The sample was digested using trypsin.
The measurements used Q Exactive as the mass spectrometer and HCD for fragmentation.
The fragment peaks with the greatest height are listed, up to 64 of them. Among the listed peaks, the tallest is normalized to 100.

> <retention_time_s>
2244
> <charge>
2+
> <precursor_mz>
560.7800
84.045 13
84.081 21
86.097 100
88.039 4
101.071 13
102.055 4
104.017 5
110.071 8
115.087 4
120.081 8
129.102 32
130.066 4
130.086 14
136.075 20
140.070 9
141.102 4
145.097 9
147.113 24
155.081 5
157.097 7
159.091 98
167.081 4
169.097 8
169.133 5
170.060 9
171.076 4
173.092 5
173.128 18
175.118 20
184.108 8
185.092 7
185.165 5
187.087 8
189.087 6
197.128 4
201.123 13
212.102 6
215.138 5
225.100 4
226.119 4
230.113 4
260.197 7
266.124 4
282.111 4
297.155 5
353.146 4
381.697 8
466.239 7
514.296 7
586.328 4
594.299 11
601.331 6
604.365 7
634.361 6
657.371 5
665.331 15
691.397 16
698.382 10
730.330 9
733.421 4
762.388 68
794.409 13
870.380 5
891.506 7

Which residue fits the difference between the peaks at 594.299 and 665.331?
Spacing 71.032 -> alanine (A), residue mass 71.037.

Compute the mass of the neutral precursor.
1119.545 Da, which is the difference m/z − 1.00728 multiplied by 2.

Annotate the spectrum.
84.045 (imm(Q-NH3)), 101.071 (imm(Q)), 136.075 (imm(Y)), 145.097 (a2), 155.081 (b2-H2O), 159.091 (imm(W)), 173.092 (b2), 175.118 (y1), 297.155 (int PAQ), 381.697 (y6(2+)), 466.239 (y3), 594.299 (y4), 665.331 (y5), 762.388 (y6)

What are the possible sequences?
ATWPAQYQR
Conf.: 0.99

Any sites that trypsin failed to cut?
None were missed.

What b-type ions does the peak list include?
b2.

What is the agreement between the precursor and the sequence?
Against the calculated m/z of 560.7803, the error is -0.6 ppm.